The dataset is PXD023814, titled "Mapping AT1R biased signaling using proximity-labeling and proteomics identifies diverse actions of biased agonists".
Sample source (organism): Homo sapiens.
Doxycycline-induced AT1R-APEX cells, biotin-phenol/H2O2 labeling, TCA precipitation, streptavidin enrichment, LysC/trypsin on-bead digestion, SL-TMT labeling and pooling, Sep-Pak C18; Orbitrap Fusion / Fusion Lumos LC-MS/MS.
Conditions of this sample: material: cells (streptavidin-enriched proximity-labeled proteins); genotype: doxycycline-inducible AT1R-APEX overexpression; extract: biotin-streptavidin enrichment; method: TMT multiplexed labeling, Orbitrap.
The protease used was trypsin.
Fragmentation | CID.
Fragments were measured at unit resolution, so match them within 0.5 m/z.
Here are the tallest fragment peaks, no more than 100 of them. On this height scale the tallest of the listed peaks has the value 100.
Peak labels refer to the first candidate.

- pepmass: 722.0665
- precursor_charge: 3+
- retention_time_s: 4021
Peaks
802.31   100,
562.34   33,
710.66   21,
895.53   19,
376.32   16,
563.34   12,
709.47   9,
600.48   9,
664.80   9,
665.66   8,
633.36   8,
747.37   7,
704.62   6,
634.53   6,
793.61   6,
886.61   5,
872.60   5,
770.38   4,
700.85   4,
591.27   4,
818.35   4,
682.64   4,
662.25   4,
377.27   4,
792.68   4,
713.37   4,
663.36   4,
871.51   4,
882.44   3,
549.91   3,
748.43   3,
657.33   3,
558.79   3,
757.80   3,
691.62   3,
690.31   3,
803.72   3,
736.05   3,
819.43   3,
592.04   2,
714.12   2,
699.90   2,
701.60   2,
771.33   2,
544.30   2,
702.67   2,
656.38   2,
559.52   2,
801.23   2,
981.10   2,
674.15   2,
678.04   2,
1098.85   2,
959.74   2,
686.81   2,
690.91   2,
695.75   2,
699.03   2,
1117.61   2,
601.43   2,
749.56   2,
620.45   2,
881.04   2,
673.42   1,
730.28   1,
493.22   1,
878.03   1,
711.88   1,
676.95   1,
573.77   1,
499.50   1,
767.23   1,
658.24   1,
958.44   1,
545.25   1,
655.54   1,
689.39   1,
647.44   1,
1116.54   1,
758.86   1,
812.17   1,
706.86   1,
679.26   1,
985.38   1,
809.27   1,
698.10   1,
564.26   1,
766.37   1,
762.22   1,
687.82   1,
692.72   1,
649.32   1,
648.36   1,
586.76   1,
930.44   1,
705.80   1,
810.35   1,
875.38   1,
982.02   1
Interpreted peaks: y1 (376.32), y2 (562.34), y3 (633.36), y4 (747.37), y5 (818.35), b3 (657.33), b4 (770.38), b5 (871.51), b8++ (558.79), b11++ (709.47), b13++ (802.31), b9-H2O++ (600.48), b10-H2O++ (664.80), y1 isotope (377.27), y2 isotope (563.34), b3 isotope (658.24), y4 isotope (748.43), b4 isotope (771.33), y5 isotope (819.43)
Sequence: [TMT6plex]-QWLLTSGTTEANAWK[TMT6plex]
Match probability: 99%
Mods: a TMT 6/10/11-plex tag on the N-terminus and a TMT 6/10/11-plex tag on K15
Elemental formula: C93[13C]8H156N22[15N]2O28
Calculated mass: 2163.1730 Da
Precursor mass error: +2.2 ppm
Backbone bonds with an ion: 9 of 14
Source protein: Streptavidin (P22629)
Organism: Streptomyces avidinii
Neutral mass: 2163.178 Da